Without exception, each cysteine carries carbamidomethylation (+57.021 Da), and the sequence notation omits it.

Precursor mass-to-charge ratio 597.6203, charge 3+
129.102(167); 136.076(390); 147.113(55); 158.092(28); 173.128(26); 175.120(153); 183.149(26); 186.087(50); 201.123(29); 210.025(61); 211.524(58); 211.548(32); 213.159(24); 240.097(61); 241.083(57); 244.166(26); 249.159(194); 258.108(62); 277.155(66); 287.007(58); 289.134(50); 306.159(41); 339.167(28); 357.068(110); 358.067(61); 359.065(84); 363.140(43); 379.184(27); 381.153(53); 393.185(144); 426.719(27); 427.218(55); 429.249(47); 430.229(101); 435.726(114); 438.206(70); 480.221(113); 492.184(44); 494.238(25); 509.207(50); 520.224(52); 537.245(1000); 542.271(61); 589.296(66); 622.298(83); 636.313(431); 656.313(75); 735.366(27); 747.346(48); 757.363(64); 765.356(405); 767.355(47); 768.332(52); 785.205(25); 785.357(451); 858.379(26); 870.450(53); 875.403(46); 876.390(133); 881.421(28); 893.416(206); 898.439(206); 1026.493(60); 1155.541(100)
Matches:
1. YLQHNEIQEVGSSMR, high
Mass error: -1.5 ppm; Neutral mass: 1789.839 Da; Order not fixed by the main ion series: Y1-L2, Q3-H4
Marked peaks: immonium Y = 136.076 | y1-NH3 = 158.092 | y1 = 175.120 | internal-QE-H2O = 240.097 | a2 = 249.159 | internal-QE = 258.108 | b2 = 277.155 | y2-NH3 = 289.134 | y2 = 306.159 | internal-HNE-H2O = 363.140 | internal-HNE = 381.153 | y8-H2O 2+ = 438.206 | y4 = 480.221 | internal-HNEI = 494.238 | internal-QHNE = 509.207 | y5 = 537.245 | b4 = 542.271 | y6 = 636.313 | b5 = 656.313 | y7-H2O = 747.346 | a6 = 757.363 | y7 = 765.356 | b6-NH3 = 768.332 | b6 = 785.357 | a7 = 870.450 | y8-H2O = 875.403 | y8-NH3 = 876.390 | b7-NH3 = 881.421 | y8 = 893.416 | b7 = 898.439 | b8 = 1026.493 | b9 = 1155.541

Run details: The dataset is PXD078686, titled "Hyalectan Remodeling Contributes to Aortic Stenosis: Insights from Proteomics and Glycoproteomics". The sample derives from Homo sapiens. Experimental condition: material: aortic valve leaflet; extract: 4 M guanidine hydrochloride extract (core matrisome), deglycosylated. For digestion, trypsin was used. Data were collected with HCD fragmentation on Q Exactive HF.